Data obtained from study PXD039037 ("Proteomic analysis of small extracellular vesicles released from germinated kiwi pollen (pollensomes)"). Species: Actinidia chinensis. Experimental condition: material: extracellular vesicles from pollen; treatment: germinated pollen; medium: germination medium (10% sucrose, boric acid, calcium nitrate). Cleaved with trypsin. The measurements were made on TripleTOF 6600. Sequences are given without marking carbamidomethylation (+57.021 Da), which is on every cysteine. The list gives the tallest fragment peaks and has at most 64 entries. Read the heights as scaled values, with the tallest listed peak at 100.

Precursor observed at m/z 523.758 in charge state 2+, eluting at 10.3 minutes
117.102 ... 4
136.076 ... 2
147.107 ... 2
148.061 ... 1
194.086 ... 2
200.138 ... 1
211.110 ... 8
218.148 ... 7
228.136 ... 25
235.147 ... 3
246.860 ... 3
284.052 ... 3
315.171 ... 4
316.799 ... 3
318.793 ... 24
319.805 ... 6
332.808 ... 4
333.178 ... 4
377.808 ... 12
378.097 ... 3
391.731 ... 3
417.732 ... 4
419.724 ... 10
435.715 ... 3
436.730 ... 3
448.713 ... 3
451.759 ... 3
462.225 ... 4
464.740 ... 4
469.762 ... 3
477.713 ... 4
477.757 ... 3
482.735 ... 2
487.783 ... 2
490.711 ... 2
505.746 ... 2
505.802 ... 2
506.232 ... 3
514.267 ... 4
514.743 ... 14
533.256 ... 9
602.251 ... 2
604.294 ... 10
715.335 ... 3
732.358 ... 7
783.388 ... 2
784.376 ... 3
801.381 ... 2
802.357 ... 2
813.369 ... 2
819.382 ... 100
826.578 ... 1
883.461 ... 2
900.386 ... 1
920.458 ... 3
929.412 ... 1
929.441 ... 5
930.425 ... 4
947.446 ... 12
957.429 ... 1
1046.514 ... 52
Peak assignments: 218.148 y2 | 333.178 y3 | 462.225 y4 | 533.256 y5 | 604.294 y6 | 732.358 y7 | 819.382 y8 | 947.446 y9 | 228.136 b2 | 315.171 b3 | 514.267 b5 | 715.335 y7-NH3 | 801.381 y8-H2O | 802.357 y8-NH3 | 929.441 y9-H2O | 930.425 y9-NH3 | 211.110 b2-NH3 | 200.138 a2 | 1046.514 precursor
Proposed peptide: VQSQAAEDAK
Conf.: firm, 99%
Mods: none
Calculated mass: 1045.5040 Da
Share of listed intensity explained: 62%
Backbone bonds with an ion: 8 of 9
Source protein: Protein WEAK CHLOROPLAST MOVEMENT UNDER BLUE LIGHT 1 like (CEY00_Acc23735, A0A2R6Q035)
Location: 320-329
Species: Actinidia chinensis
Neutral mass: 1045.501 Da